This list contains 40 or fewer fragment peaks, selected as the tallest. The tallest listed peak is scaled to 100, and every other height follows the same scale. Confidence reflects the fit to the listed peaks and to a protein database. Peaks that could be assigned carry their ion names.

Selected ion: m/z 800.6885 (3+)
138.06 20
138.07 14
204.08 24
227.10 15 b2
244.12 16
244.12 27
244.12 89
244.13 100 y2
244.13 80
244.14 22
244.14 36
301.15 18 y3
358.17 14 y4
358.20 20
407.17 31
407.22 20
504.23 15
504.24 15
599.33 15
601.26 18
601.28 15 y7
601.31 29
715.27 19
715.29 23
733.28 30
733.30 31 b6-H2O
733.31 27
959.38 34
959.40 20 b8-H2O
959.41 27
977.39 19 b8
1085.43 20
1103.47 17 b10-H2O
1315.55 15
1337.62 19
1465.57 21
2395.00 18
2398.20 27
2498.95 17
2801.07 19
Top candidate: EPWHSNPEGSETSFVDSGVGGPQ, 60%

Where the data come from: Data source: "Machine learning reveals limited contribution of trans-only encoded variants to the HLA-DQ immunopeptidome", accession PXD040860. The sample analysed here came from Homo sapiens. Sample details: run type: fraction series; strain: IHW09004; material: HLA-homozygous B lymphoblastoid cells; medium: RPMI with 15% fetal bovine serum and sodium pyruvate; extract: HLA-DQ-bound peptides (SPVL3 antibody affinity eluate); fraction: RP-HPLC fraction 20. Proteolytic digestion was not part of the sample preparation. Instrument for these spectra: TripleTOF 5600.